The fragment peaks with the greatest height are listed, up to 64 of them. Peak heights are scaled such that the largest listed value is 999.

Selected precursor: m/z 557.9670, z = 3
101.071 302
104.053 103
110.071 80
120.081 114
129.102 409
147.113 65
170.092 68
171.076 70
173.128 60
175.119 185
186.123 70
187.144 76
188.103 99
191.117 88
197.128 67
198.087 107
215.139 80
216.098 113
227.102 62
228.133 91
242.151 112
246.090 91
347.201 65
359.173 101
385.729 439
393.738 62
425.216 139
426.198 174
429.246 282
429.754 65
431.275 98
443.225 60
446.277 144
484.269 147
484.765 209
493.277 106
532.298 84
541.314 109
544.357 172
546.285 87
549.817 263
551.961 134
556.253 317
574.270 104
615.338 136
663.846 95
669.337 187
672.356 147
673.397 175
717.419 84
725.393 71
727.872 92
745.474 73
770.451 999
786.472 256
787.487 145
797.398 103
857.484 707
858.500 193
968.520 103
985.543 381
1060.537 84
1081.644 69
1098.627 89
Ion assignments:
| m/z | ion |
|---|---|
| 770.45 | y6 |
| 857.48 | y7 |
| 385.73 | y6++ |
| 985.54 | y8 |
| 556.25 | b5-H2O |
| 101.07 | a1 |
| 429.25 | y7++ |
| 549.82 | y9++ |
| 484.77 | y8-NH3++ |
| 669.34 | b6-H2O |
| 175.12 | y1 |
| 673.40 | y5 |
| 426.20 | b4-NH3 |
| 544.36 | y4 |
| 484.27 | y8-H2O++ |
| 672.36 | y11++ |
| 425.22 | b4-H2O |
| 615.34 | y10++ |
| 551.96 | precursor-H2O+++ |
| 216.10 | b2 |
| 242.15 | int. LQ |
| 198.09 | b2-H2O |
| 493.28 | y8++ |
| 574.27 | b5 |
| 968.52 | y8-NH3 |
| 104.05 | imm. M |
| 797.40 | b7-H2O |
| 359.17 | int. INM |
| 188.10 | a2 |
| 431.28 | y3 |
| 663.85 | y11-NH3++ |
| 246.09 | int. NM |
| 228.13 | int. IN |
| 1098.63 | y9 |
| 227.10 | int. PE |
| 443.23 | b4 |
Sequence: QSINMLQSPEIQKR, almost certain
Modified residues: none; Molecular formula: C70H122N22O23S; Theoretical neutral mass: 1670.8774 Da; Error: +1.1 ppm; Share of listed intensity explained: 71%; Bonds covered: 11 of 13; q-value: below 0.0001; Protein match: DUF7088 domain-containing protein (Amuc_0005, B2UL63); Species: Akkermansia muciniphila; Residues whose order the peaks leave open: Q1-S2, Q12-K13

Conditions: The sample under study is from Akkermansia muciniphila ATCC BAA-835. The sample: strain: MucT (ATCC BAA-835); material: cells; medium: basal medium; treatment: vehicle control; time: 21 h. Digest: trypsin. The mass spectrometer used was Orbitrap Exploris 480, with HCD as the fragmentation method.